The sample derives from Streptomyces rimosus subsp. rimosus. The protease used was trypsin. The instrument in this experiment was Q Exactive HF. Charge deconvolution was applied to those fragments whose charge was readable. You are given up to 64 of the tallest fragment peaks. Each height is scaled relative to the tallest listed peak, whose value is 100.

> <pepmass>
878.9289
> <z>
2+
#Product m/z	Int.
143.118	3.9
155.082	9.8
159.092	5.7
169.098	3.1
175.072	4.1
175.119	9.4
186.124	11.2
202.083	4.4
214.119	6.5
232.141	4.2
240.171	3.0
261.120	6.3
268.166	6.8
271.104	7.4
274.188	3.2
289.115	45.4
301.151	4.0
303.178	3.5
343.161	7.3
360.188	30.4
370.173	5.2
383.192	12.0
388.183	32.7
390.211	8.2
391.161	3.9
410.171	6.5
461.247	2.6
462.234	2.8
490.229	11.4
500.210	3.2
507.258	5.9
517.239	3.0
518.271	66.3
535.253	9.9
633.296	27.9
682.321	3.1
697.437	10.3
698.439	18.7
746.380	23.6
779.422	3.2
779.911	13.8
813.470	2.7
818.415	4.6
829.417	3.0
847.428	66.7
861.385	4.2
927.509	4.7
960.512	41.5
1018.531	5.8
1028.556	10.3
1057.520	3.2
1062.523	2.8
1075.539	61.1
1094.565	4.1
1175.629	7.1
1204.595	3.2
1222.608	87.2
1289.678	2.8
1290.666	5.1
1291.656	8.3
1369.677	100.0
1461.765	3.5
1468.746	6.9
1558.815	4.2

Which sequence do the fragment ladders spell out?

Since the precursor at m/z 878.9289 has charge 2+, its neutral mass is 1755.843 Da.

y series from the C-terminal end, starting value H2O + H+ (19.018):
y1 175.119: +156.101 = R
y2 232.141: +57.022 = G
y3 303.178: +71.037 = A
y4 390.211: +87.033 = S
y5 461.247: +71.036 = A
y6 518.271: +57.024 = G
y7 633.296: +115.025 = D
y8 746.380: +113.084 = L/I
y9 847.428: +101.048 = T
y10 960.512: +113.084 = L/I
y11 1075.539: +115.027 = D
y12 1222.608: +147.069 = F
y13 1369.677: +147.069 = F
y14 1468.746: +99.069 = V
What remains between the final y ion and the whole peptide (MH+)? 288.10 = perhaps C(+57.02) + Q (order unknown)

Reading the b ions from the N-terminus, with a proton (1.007) as the start:
b2 175.072: +174.065 = perhaps S + S
b3 289.115: +114.043 = N
b4 388.183: +99.068 = V
b5 535.253: +147.070 = F
b6 682.321: +147.068 = F

These steps get as far as <174.065>NVFFDLTLDGASAGR, leaving the gaps open. L stands for leucine or isoleucine, which have the same mass.

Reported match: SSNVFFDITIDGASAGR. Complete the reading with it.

SS weighs 174.064, for the gap of 174.065.
Calculated mass 1755.843 Da; observed 1755.843 Da.

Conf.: confident, 99%
Fragment assignments: 175.119 is y1, 232.141 is y2, 303.178 is y3, 390.211 is y4, 461.247 is y5, 518.271 is y6, 633.296 is y7, 746.380 is y8, 847.428 is y9, 960.512 is y10, 1075.539 is y11, 1222.608 is y12, 1369.677 is y13, 1468.746 is y14, 175.072 is b2, 289.115 is b3, 388.183 is b4, 535.253 is b5, 682.321 is b6, 829.417 is y9-18, 1057.520 is y11-18, 1204.595 is y12-18, 271.104 is b3-18, 370.173 is b4-18, 517.239 is b5-18, 261.120 is a3, 360.188 is a4, 507.258 is a5, 186.124 is internal NV-28, 202.083 is internal SN, 214.119 is internal NV, 301.151 is internal SNV, 410.171 is internal FFD